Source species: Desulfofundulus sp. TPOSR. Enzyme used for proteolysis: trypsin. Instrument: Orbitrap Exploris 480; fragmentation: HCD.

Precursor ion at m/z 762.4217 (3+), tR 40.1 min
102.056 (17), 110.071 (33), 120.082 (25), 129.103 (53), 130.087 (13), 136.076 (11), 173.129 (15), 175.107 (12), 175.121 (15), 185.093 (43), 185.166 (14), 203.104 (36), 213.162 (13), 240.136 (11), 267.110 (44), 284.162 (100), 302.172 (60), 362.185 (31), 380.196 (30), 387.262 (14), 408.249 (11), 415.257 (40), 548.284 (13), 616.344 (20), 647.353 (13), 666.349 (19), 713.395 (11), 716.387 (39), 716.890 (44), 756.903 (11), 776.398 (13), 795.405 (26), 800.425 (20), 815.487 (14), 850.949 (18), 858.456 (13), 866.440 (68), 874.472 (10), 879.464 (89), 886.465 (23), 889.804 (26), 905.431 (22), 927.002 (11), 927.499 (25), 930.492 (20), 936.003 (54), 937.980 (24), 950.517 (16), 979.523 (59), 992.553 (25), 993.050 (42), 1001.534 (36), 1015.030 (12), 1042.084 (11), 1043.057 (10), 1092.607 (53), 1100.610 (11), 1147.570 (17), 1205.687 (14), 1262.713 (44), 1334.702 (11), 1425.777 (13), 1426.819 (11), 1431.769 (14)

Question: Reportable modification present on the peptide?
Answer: No, none.

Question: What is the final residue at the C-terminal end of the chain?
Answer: The residue is arginine (R).

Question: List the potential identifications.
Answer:
  TTVLIGTSSYGLLLAEEAYKR [near certain]

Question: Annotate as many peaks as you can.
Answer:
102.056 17 imm(E)
110.071 33 ?
120.082 25 ?
129.103 53 ?
130.087 13 ?
136.076 11 imm(Y)
173.129 15 ?
175.107 12 a2
175.121 15 y1
185.093 43 b2-H2O
185.166 14 internal VL-CO
203.104 36 b2
213.162 13 internal VL
240.136 11 ?
267.110 44 ?
284.162 100 b3-H2O
302.172 60 b3
362.185 31 ?
380.196 30 ?
387.262 14 a4
408.249 11 ?
415.257 40 b4
548.284 13 ?
616.344 20 ?
647.353 13 ?
666.349 19 ?
713.395 11 y12++
716.387 39 ?
716.890 44 ?
756.903 11 y13++
776.398 13 ?
795.405 26 y6
800.425 20 y14++
815.487 14 ?
850.949 18 y15++
858.456 13 ?
866.440 68 y7
874.472 10 ?
879.464 89 y16++
886.465 23 ?
889.804 26 ?
905.431 22 ?
927.002 11 y17-H2O++
927.499 25 y17-NH3++
930.492 20 ?
936.003 54 y17++
937.980 24 ?
950.517 16 ?
979.523 59 y8
992.553 25 y18++
993.050 42 y18++ 13C
1001.534 36 ?
1015.030 12 ?
1042.084 11 y19++
1043.057 10 ?
1092.607 53 y9
1100.610 11 ?
1147.570 17 ?
1205.687 14 y10
1262.713 44 y11
1334.702 11 ?
1425.777 13 y12
1426.819 11 ?
1431.769 14 ?
Probable second peptide in the scan: HEIPAVEELEKGPWPSFVADAKQEALR/4 at m/z 762.40, with b2 (267.110), b3 (380.196), b5 (548.284), y5 (616.344), b6 (647.353), b7 (776.398), y10 (1100.610), b10 (1147.570), y13 (1431.769)